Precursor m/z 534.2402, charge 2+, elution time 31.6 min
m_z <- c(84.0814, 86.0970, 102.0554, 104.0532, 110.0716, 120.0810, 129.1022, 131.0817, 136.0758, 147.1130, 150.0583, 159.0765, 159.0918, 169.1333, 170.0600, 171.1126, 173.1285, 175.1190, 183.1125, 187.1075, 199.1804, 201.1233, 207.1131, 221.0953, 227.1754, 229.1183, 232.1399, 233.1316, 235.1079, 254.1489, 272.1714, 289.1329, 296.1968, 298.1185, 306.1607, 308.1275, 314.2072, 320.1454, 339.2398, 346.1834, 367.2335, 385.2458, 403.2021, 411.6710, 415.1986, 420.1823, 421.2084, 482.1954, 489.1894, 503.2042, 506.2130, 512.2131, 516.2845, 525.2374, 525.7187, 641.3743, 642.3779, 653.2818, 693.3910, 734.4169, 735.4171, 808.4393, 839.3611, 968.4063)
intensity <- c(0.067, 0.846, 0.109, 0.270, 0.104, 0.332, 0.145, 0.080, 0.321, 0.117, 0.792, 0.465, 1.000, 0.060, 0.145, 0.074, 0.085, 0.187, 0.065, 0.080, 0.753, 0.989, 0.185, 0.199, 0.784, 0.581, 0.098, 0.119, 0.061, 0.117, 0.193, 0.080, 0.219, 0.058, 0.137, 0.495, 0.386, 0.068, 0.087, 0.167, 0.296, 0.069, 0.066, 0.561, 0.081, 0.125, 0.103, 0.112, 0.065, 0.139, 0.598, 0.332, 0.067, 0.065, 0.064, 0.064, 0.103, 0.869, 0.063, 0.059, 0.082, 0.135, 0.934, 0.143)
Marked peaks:
175.1190: y1 +R
232.1399: y2 +G
346.1834: y3 +N
506.2130: y4 +C[Carbamidomethyl]
653.2818: y5 +F
839.3611: y6 +W
420.1823: y6²⁺
968.4063: y7 +E
229.1183: b2 +VE
415.1986: b3 +W
489.1894: y4-NH3
411.6710: y6-NH3²⁺
201.1233: a2
525.2374: prec-H2O²⁺
102.0554: imm E
120.0810: imm F
159.0918: imm W
What it could be:
1. VEWFC[Carbamidomethyl]NGR - 99%
Mods: carbamidomethylation on C5
Precursor mass error: +0.4 ppm
Backbone bonds with an ion: 7 of 7
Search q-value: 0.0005
Protein: Titin (PSYICH_LOCUS13344, A0A9P0D1M7)
Position in protein: 1972-1979
Taxon: Psylliodes chrysocephalus
Measured neutral mass: 1066.466 Da
Order taken from the database: none

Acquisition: The sample originates from Psylliodes chrysocephalus. Experimental condition: material: whole body, adult females (pool of 4). Proteins were cut into peptides with trypsin. The fragmentation method was HCD, and the measurements were made on Q Exactive.